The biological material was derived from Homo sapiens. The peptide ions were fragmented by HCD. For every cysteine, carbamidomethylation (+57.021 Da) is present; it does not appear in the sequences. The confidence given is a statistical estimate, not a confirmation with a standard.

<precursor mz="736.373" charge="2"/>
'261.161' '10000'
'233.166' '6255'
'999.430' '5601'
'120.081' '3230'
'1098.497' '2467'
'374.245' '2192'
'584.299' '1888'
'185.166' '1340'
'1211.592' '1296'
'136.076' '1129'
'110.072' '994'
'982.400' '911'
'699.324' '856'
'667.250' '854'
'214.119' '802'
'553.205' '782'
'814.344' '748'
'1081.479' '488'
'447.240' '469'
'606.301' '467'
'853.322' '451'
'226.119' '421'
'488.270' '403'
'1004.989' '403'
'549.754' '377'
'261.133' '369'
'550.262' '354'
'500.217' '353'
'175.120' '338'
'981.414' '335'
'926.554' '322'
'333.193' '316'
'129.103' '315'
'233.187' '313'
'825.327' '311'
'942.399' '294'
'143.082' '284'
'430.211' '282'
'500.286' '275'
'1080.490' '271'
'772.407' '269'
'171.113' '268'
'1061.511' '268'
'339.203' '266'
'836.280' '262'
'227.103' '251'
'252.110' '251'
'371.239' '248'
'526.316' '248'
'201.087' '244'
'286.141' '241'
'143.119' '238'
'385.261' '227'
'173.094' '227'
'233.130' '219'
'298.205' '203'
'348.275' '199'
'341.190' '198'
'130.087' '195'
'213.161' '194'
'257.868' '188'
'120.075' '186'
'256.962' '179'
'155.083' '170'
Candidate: LFLVGQDDHNWK
Probability: 99%
Mods: none | Elemental formula: C68H98N18O19 | Matched intensity: 77% | Bonds covered: 9 of 11 | Precursor neutral mass: 1470.731 Da
Peak identities:
'261.161' '10000' "b2"
'233.166' '6255' "a2"
'999.430' '5601' "y8"
'120.081' '3230' "Imm-F"
'1098.497' '2467' "y9"
'374.245' '2192' "b3"
'584.299' '1888' "y4"
'185.166' '1340' "LV-CO internal"
'1211.592' '1296' "y10"
'136.076' '1129' "n/a"
'110.072' '994' "Imm-H"
'982.400' '911' "y8-NH3"
'699.324' '856' "y5"
'667.250' '854' "n/a"
'214.119' '802' "n/a"
'553.205' '782' "n/a"
'814.344' '748' "y6"
'1081.479' '488' "y9-NH3"
'447.240' '469' "y3"
'606.301' '467' "y10^2+"
'853.322' '451' "n/a"
'226.119' '421' "n/a"
'488.270' '403' "n/a"
'1004.989' '403' "n/a"
'549.754' '377' "y9^2+"
'261.133' '369' "n/a"
'550.262' '354' "n/a"
'500.217' '353' "y8^2+"
'175.120' '338' "n/a"
'981.414' '335' "y8-H2O"
'926.554' '322' "n/a"
'333.193' '316' "y2"
'129.103' '315' "y1-H2O"
'233.187' '313' "n/a"
'825.327' '311' "n/a"
'942.399' '294' "y7"
'143.082' '284' "n/a"
'430.211' '282' "y3-NH3"
'500.286' '275' "n/a"
'1080.490' '271' "y9-H2O"
'772.407' '269' "n/a"
'171.113' '268' "n/a"
'1061.511' '268' "n/a"
'339.203' '266' "n/a"
'836.280' '262' "n/a"
'227.103' '251' "n/a"
'252.110' '251' "HN internal"
'371.239' '248' "n/a"
'526.316' '248' "n/a"
'201.087' '244' "n/a"
'286.141' '241' "n/a"
'143.119' '238' "n/a"
'385.261' '227' "n/a"
'173.094' '227' "n/a"
'233.130' '219' "n/a"
'298.205' '203' "n/a"
'348.275' '199' "n/a"
'341.190' '198' "n/a"
'130.087' '195' "y1-NH3"
'213.161' '194' "LV internal"
'257.868' '188' "n/a"
'120.075' '186' "n/a"
'256.962' '179' "n/a"
'155.083' '170' "n/a"